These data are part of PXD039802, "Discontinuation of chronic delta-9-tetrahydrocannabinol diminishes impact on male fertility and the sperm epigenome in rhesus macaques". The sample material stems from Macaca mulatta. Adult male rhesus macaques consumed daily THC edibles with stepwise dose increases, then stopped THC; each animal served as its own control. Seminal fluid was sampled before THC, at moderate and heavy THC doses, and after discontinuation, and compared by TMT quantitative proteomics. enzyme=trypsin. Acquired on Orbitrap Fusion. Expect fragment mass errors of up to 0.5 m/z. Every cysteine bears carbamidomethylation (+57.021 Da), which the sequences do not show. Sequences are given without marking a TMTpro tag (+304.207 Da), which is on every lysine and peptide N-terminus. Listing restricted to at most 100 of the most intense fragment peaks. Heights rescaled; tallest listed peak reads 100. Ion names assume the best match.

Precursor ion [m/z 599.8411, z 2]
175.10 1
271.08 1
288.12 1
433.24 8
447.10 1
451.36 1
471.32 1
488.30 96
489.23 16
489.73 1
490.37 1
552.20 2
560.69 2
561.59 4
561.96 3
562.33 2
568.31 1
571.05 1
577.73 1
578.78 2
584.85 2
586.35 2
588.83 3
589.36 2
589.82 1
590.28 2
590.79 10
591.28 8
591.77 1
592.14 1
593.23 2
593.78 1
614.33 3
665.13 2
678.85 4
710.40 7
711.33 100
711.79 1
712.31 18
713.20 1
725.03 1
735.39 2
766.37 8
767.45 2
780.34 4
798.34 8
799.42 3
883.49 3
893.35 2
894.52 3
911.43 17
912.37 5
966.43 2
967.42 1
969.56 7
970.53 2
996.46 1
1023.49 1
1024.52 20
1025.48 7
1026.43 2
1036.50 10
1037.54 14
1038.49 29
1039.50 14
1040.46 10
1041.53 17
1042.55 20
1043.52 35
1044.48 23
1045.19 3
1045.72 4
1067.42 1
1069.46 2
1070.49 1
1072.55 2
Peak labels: 488.30 = y4 | 766.37 = y6 +YD | 433.24 = b1 +Q | 711.33 = b3 +YD | 798.34 = b4 +S | 911.43 = b5 +I | 1024.52 = b6 +L | 586.35 = y5-NH3 | 780.34 = b4-H2O | 894.52 = b5-NH3 | 883.49 = a5 | 590.79 = precursor-H2O^2 | 489.23 = y4 isotope | 767.45 = y6 isotope | 799.42 = b4 isotope | 912.37 = b5 isotope | 1025.48 = b6 isotope
Possible identities:
- QYDSILR (prob. 0.98)
Mods: only the fixed ones; Chemical formula: C47[13C]7H88N12[15N]2O16; Intensity explained: 51%; Backbone bonds with an ion: 5 of 6; Stretches of unproven order: Y2-D3